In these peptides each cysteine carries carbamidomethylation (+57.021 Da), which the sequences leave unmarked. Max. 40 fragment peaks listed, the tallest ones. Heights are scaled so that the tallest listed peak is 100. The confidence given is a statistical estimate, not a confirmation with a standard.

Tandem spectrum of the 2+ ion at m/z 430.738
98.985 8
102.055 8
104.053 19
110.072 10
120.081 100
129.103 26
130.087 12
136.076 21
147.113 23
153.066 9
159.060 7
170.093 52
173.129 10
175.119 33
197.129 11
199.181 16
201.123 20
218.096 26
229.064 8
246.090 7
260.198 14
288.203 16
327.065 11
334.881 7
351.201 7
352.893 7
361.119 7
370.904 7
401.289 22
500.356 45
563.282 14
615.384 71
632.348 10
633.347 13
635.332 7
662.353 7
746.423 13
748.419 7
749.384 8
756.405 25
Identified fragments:
m/z 175.119: y1 +R
m/z 288.203: y2 +L
m/z 401.289: y3 +I
m/z 500.356: y4 +V
m/z 615.384: y5 +D
m/z 746.423: y6 +M
m/z 246.090: b2 +NM
m/z 361.119: b3 +D
m/z 229.064: b2-NH3
m/z 218.096: a2
m/z 104.053: imm M
Possible sequences:
1. NMDVILR, 99%
Formula: C36H65N11O11S
Monoisotopic mass: 859.4586 Da
Bonds covered: 6 of 6
Probably mixed in: LSVPDGFK/2 at m/z 431.74, with y1 147.113, b2 201.123, y3 351.201, y5 563.282, y6 662.353, y7 749.384

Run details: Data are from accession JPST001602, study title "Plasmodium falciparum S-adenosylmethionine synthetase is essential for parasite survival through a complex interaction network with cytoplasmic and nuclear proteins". Recorded for this sample: organism: Plasmodium falciparum; strain: NF54; extract: streptavidin pull-down of biotinylated proteins; method: nanoLC-MS/MS Orbitrap Exploris 480 DDA positive mode. enzyme=trypsin. The peptide ions were fragmented by HCD.